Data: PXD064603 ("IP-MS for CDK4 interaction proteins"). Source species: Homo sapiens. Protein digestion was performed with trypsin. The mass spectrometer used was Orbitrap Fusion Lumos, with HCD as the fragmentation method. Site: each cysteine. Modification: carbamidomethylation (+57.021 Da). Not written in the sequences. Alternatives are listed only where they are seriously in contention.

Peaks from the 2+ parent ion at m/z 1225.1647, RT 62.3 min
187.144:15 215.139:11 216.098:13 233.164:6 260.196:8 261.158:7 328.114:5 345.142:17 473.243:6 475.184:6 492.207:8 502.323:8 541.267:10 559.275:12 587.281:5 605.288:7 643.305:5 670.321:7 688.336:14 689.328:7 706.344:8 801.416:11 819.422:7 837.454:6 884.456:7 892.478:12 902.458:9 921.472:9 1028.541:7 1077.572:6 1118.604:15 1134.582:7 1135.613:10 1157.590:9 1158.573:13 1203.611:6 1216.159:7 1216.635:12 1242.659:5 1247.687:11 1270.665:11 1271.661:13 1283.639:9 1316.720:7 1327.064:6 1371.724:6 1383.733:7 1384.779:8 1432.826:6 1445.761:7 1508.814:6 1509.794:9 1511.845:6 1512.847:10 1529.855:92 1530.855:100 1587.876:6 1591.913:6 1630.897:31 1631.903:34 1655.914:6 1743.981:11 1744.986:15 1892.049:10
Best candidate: TISQEFLTPGKLEINFEELLK
Confidence: very strong
Chemical formula: C113H181N25O35; Calculated mass: 2448.3152 Da; Explained intensity: 65%; Bonds covered: 9 of 20; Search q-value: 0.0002; Order not fixed by the main ion series: T1-I2, S3-E5, P9-K11, L12-I14, N15-E17, E18-L19, L20-K21
Ions assigned: {"y13 iso1": 1530.855, "y13": 1529.855, "y14 iso1": 1631.903, "y14": 1630.897, "internal-SQE": 345.142, "y15 iso1": 1744.986, "a2": 187.144, "b6-H2O": 688.336, "internal-SQ": 216.098, "y7": 892.478, "parent-NH3 2+": 1216.635, "b5": 559.275, "b2": 215.139, "y10": 1247.687, "b7-H2O": 801.416, "y15": 1743.981, "y13-NH3": 1512.847, "b5-H2O": 541.267, "b8-H2O": 902.458, "y2": 260.196, "b6": 706.344, "y4": 502.323, "internal-SQEF": 492.207, "internal-FL": 261.158, "b7": 819.422, "parent-H2O 2+": 1216.159, "internal-FL-CO": 233.164, "y13-H2O": 1511.845}